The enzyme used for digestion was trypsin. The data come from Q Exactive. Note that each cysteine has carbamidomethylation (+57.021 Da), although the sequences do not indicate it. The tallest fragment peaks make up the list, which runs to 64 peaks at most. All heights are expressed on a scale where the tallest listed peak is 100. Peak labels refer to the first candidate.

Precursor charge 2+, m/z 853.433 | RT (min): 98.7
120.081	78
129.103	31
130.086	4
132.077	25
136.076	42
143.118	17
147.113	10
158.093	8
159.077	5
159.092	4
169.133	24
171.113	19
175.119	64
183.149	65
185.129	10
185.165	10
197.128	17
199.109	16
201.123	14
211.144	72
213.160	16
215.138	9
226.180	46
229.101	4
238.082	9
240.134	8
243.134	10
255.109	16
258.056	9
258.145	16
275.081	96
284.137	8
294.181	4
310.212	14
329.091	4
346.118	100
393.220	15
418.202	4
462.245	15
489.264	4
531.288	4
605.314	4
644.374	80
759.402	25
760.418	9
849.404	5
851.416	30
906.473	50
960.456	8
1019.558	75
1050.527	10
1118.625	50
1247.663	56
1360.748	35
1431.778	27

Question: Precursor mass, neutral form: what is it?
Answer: Neutral mass = 2 × (m/z − 1.00728) = 1704.851 Da.

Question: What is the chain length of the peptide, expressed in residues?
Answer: 14 residues.

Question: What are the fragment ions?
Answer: 120.081 (immonium F), 158.093 (y1-NH3), 175.119 (y1), 185.129 (internal AL), 185.165 (internal VL-CO), 213.160 (internal VL), 215.138 (internal LE-CO), 243.134 (internal LE), 258.056 (b2-NH3), 275.081 (b2), 329.091 (b3-NH3), 346.118 (b3), 418.202 (y3), 531.288 (y4), 644.374 (y5), 759.402 (y6), 906.473 (y7), 1019.558 (y8), 1118.625 (y9), 1247.663 (y10), 1360.748 (y11), 1431.778 (y12)

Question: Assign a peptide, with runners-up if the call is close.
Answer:
* NCALEVLFDLLNER (0.99)

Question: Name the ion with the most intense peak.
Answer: m/z 346.118 is b3: the first 3 residues (NCA), charge 1+.

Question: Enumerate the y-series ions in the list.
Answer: y1, y3, y4, y5, y6, y7, y8, y9, y10, y11 and y12.

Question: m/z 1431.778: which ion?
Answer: The peak at m/z 1431.778 belongs to y12, i.e. the last 12 residues (ALEVLFDLLNER), charge 1+.

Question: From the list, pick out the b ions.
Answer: b2 and b3.